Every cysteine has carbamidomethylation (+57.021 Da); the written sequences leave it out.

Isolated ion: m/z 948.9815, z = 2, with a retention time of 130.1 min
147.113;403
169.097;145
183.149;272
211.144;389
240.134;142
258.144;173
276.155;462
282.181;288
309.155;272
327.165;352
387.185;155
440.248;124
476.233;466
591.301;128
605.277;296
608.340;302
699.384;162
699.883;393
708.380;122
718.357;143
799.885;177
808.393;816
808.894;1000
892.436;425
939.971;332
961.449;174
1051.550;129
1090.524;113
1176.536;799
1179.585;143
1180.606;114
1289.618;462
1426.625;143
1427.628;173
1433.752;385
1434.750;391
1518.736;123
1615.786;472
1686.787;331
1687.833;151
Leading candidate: LPAPTQLSQDQLEAEEK (confidence 0.99)
Mods: none; Molecular formula: C81H133N21O31; Calculated mass: 1895.9476 Da; Mass error: +0.4 ppm; Matched intensity: 77%; Bond coverage: 13 of 16
What each peak is: {"y14++ isotope": 808.894, "y14++": 808.393, "y10": 1176.536, "y14": 1615.786, "y4": 476.233, "y2": 276.155, "y11": 1289.618, "y16++": 892.436, "y1": 147.113, "b2": 211.144, "int PTQ": 327.165, "precursor-H2O++": 939.971, "b6": 608.340, "y5": 605.277, "b3": 282.181, "a2": 183.149, "int PTQ-H2O": 309.155, "y14-NH3++": 799.885, "y8": 961.449, "y2-H2O": 258.144, "y3-H2O": 387.185, "int PA": 169.097, "y6": 718.357, "b11": 1179.585, "b10": 1051.550, "int PTQL": 440.248, "y13": 1518.736}

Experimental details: Biological source: Homo sapiens. Experimental condition: strain: K562; treatment: none (nuclear proteome); extract: nuclear extract, FASP digest; method: label-free, SAX fractionation; fraction: SAX pH 8. The peptide ions were fragmented by HCD.